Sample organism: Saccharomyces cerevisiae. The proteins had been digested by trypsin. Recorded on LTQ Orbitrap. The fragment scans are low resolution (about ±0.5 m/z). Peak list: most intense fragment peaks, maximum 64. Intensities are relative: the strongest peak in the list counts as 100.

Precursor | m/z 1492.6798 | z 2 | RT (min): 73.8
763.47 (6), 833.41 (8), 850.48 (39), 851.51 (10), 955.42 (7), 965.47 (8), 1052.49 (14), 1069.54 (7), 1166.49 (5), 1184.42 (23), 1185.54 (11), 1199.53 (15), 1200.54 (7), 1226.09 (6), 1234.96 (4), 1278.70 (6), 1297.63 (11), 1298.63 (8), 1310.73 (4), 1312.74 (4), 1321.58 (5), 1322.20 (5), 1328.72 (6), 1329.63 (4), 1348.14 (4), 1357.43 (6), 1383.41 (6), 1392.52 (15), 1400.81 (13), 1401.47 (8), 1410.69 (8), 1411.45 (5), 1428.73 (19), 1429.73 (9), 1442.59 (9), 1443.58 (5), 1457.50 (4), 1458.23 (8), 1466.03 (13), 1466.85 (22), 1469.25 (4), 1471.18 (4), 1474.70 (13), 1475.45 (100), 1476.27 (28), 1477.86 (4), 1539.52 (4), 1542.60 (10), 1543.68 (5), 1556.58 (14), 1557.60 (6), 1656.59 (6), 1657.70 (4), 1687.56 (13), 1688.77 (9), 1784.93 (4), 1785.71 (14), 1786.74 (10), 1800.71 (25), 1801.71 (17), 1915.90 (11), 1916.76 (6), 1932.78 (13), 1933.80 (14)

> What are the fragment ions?
y7 = 763.47, y8 = 850.48, y9 = 965.47, y11 = 1199.53, y12 = 1328.72, y13 = 1442.59, y14 = 1556.58, y15 = 1687.56, y16 = 1800.71, y17 = 1915.90, y24++ = 1321.58, y26++ = 1400.81, b10 = 955.42, b11 = 1069.54, b12 = 1184.42, b13 = 1297.63, b14 = 1428.73, b15 = 1542.60, b16 = 1656.59, b17 = 1785.71, b18 = 1932.78, y8-NH3 = 833.41, y14-NH3 = 1539.52, b12-H2O = 1166.49, y10 or b11-NH3 = 1052.49, y8 isotope = 851.51, b12 isotope = 1185.54, y11 isotope = 1200.54, b13 isotope = 1298.63, y12 isotope = 1329.63, b14 isotope = 1429.73, y13 isotope = 1443.58, b15 isotope = 1543.68, y14 isotope = 1557.60, b16 isotope = 1657.70, b17 isotope = 1786.74, y16 isotope = 1801.71, y17 isotope = 1916.76, b18 isotope = 1933.80

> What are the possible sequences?
LASASSSLTHNDLMNNEFSDSTNNSSLK
Match confidence: secure, 99%
Not ruled out: -